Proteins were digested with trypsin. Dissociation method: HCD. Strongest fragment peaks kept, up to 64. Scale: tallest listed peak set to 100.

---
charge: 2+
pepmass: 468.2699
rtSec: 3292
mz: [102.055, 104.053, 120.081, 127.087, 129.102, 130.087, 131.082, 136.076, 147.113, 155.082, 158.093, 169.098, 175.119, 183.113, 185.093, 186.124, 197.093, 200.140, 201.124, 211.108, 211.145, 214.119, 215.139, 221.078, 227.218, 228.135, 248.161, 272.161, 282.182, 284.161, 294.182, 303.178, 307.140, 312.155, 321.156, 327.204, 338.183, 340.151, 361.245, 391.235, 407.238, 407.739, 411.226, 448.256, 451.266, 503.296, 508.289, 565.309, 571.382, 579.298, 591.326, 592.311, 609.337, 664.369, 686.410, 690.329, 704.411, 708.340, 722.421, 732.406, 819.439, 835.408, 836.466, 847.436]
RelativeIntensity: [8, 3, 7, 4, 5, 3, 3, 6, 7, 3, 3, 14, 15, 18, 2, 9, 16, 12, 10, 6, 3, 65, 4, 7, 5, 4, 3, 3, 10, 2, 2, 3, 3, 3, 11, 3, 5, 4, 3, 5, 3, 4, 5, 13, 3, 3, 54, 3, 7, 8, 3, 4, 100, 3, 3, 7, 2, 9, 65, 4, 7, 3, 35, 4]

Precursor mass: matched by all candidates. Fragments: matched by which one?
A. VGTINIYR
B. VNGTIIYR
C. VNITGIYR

C, i.e. VNITGIYR.

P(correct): 99%
Fragment ions: 136.076 [imm. Y], 158.093 [y1-NH3], 175.119 [y1], 186.124 [a2], 197.093 [b2-NH3], 200.140 [internal NI-CO], 214.119 [b2], 215.139 [internal IT], 228.135 [internal NI], 272.161 [internal ITG], 321.156 [y2-NH3], 327.204 [b3], 338.183 [y2], 411.226 [b4-NH3], 451.266 [y3], 508.289 [y4], 591.326 [y5-H2O], 592.311 [y5-NH3], 609.337 [y5], 704.411 [y6-H2O], 722.421 [y6], 819.439 [y7-NH3], 836.466 [y7]
Probably co-isolated: EVEMGPFK (2+, m/z 468.73): 147.113 [y1], 294.182 [y2], 391.235 [y3], 448.256 [y4], 579.298 [y5], 708.340 [y6]